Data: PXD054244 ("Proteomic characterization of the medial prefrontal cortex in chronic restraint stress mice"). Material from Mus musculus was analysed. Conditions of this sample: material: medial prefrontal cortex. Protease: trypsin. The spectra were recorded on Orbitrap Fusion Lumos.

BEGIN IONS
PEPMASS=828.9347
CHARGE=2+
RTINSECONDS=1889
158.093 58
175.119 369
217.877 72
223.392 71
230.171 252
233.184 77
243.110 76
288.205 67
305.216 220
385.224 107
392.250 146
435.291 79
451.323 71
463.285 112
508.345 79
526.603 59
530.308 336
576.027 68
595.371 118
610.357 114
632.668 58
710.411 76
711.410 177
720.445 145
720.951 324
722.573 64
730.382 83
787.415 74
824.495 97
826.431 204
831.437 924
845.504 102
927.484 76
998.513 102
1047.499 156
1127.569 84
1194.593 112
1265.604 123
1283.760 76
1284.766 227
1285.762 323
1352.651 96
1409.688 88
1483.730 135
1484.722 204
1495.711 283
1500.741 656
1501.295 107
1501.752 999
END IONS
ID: [TMTpro]-SAFTDTAEQNIR
Probability correct: 99%
Close rivals: none
Modifications: a TMTpro tag on the N-terminus
Elemental formula: C64[13C]7H114N18[15N]2O25
Calculated monoisotopic mass: 1655.8440 Da
Explained intensity: 44%
Backbone bonds with an ion: 10 of 11
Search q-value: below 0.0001
Species: Mus musculus
Peak annotations: 158.093 = y1-NH3, 175.119 = y1, 243.110 = QN internal, 288.205 = y2, 305.216 = whole tag, 385.224 = y3-NH3, 392.250 = b1, 435.291 = a2, 463.285 = b2, 530.308 = y4, 610.357 = b3, 711.410 = b4, 730.382 = y6, 826.431 = b5, 831.437 = y7, 927.484 = b6, 998.513 = b7, 1047.499 = y9, 1127.569 = b8, 1194.593 = y10, 1265.604 = y11, 1352.651 = b10-NH3